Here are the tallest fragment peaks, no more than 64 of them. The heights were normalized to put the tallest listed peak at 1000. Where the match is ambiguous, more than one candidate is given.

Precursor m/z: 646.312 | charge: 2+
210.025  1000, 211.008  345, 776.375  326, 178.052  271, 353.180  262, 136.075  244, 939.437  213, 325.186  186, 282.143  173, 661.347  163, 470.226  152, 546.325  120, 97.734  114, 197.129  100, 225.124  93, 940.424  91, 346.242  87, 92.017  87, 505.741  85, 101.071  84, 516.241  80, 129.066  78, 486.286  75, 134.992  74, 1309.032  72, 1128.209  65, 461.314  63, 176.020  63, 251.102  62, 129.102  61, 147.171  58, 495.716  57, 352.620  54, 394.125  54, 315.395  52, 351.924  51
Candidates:
  (pyro)-QIGAYDDAEKAK, 99%
PTMs: cyclisation to pyroglutamate on the N-terminus; Share of listed intensity explained: 49%; Bonds covered: 7 of 11
Interpreted peaks: 346.242 (y3), 546.325 (y5), 661.347 (y6), 776.375 (y7), 939.437 (y8), 470.226 (y8 2+), 505.741 (y9 2+), 225.124 (b2), 282.143 (b3), 353.180 (b4), 516.241 (b5), 129.102 (y1-H2O), 197.129 (a2), 325.186 (a4), 129.066 (int GA), 394.125 (int YDD), 101.071 (imm. Q), 136.075 (imm. Y)

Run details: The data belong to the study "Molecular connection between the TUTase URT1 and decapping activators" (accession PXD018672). Sample origin: Arabidopsis thaliana. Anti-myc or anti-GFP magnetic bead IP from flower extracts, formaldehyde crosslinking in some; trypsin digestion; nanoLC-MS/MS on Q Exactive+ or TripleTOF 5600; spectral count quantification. The protein sample was treated with trypsin for digestion.